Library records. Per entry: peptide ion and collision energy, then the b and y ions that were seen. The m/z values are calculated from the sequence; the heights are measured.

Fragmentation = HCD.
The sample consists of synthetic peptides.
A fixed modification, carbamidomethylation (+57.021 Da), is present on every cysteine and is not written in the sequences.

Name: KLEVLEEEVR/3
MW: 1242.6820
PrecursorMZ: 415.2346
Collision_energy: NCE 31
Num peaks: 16
137.60 1 y2++
175.12 100 y1
235.65 1 b4++
242.19 8 b2
274.19 51 y2
371.23 14 b3
387.70 1 y6++
403.23 40 y3
470.30 66 b4
532.27 89 y4
583.38 41 b5
661.32 55 y5
712.42 37 b6
774.40 5 y6
841.47 4 b7
970.51 1 b8

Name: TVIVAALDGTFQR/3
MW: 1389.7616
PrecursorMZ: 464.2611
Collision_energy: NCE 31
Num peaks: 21
175.12 100 y1
201.12 74 b2
225.63 3 y3++
276.15 20 y4++
303.18 25 y2
314.21 25 b3
413.28 20 b4
418.72 2 y7++
450.25 45 y3
454.24 12 y8++
484.31 16 b5
551.29 16 y4
555.35 13 b6
595.83 2 y11++
608.32 45 y5
668.43 3 b7
723.34 40 y6
836.43 3 y7
907.46 7 y8
978.50 6 y9
1077.57 5 y10

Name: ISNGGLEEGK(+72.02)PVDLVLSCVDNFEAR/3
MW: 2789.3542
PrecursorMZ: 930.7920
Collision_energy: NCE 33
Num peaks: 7
175.12 63 y1
201.12 22 b2
246.16 27 y2
375.20 28 y3
636.31 72 y5
751.34 86 y6
850.41 100 y7

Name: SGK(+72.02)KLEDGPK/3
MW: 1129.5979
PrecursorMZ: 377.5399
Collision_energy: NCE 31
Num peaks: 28
122.59 1 y2++
145.06 34 b2
147.11 24 y1
151.10 1 y3++
173.09 4 b3++
208.61 1 y4++
237.14 3 b4++
244.17 18 y2
293.68 3 b5++
301.19 77 y3
329.67 2 y6++
345.18 20 b3
358.20 6 b6++
393.72 20 y7++
415.72 5 b7++
416.21 31 y4
444.23 3 b8++
473.27 3 b4
492.75 2 b9++
493.78 58 y8++
522.29 100 y9++
545.26 31 y5
586.36 7 b5
658.34 36 y6
715.40 4 b6
786.44 30 y7
830.43 1 b7
887.45 3 b8

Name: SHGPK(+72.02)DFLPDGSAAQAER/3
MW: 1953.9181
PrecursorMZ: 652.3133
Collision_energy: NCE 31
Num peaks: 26
175.12 100 y1
225.10 10 b2
252.13 7 y4++
282.12 6 b3
347.66 6 b6++
375.20 20 y3
421.20 14 b7++
477.74 5 b8++
501.24 69 y10++
503.26 15 y4
574.29 40 y5
579.29 7 b5
645.33 34 y6
691.32 1 b13++
694.32 31 b6
732.36 13 y7
789.38 40 y8
841.38 63 b7
865.92 1 y16++
890.91 4 b17++
904.41 32 y9
934.45 2 y17++
954.47 54 b8
1001.46 97 y10
1114.55 1 y11
1576.76 1 y14

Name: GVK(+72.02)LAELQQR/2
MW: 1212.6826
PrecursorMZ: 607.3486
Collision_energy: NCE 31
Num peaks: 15
157.10 100 b2
175.12 47 y1
303.18 6 y2
337.19 1 y5++
357.21 64 b3
429.25 1 y7++
431.24 11 y3
470.30 3 b4
529.30 8 y8++
541.33 14 b5
544.32 15 y4
673.36 25 y5
744.40 74 y6
857.48 70 y7
1057.60 10 y8

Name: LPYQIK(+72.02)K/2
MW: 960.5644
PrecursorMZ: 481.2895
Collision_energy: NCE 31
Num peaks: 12
147.11 24 y1
211.14 9 b2
347.23 16 y2
374.21 3 b3
376.22 3 y5++
424.75 100 y6++
460.31 13 y3
502.27 4 b4
588.37 19 y4
751.43 42 y5
815.47 1 b6
848.49 27 y6

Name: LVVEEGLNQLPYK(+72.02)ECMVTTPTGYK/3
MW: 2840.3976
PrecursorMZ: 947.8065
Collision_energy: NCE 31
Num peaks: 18
147.11 52 y1
213.16 58 b2
367.20 29 y3
441.27 6 b4
468.25 4 y4
565.30 100 y5
666.35 29 y6
740.42 20 b7
767.39 60 y7
778.42 7 b13++
854.46 9 b8
866.46 92 y8
982.52 24 b9
997.50 33 y9
1095.60 36 b10
1139.06 1 b19++
1238.11 2 b21++
1746.81 2 y14

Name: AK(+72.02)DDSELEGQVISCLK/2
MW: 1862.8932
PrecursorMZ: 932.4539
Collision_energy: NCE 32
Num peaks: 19
147.11 35 y1
260.20 28 y2
272.16 100 b2
387.19 37 b3
420.23 6 y3
502.21 54 b4
589.25 3 b5
620.34 7 y5
718.29 14 b6
796.88 9 y14++
831.37 6 b7
847.47 1 y7
904.49 10 y8
960.42 17 b8
1017.44 4 b9
1033.53 1 y9
1275.66 4 y11
1477.72 12 y13
1604.71 2 b14